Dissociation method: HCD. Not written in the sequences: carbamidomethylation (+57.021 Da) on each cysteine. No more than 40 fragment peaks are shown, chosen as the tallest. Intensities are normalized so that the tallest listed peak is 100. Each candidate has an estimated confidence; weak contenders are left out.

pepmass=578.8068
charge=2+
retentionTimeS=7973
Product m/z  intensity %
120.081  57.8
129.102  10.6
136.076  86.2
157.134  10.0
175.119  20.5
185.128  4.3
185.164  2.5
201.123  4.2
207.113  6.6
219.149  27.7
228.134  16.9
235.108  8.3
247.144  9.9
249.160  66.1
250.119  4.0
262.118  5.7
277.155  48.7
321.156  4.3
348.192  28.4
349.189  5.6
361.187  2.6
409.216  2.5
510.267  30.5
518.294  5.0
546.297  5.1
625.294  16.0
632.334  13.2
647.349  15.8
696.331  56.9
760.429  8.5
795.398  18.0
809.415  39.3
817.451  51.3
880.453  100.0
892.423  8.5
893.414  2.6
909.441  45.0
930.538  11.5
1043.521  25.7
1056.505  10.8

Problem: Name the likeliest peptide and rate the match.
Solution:
* IYAIADTAYR | very strong, 99%

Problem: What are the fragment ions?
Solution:
m/z 880.453: y8
m/z 136.076: imm Y
m/z 249.160: a2
m/z 696.331: y6
m/z 277.155: b2
m/z 809.415: y7
m/z 510.267: y4
m/z 348.192: b3
m/z 1043.521: y9
m/z 175.119: y1
m/z 625.294: y5
m/z 157.134: int(AI-CO)
m/z 235.108: int(YA)
m/z 207.113: int(YA-CO)
m/z 185.128: int(AI)
m/z 321.156: y2-NH3
m/z 409.216: y3

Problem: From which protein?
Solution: Myosin-11 (MYH11, P35749), residues 154 to 163.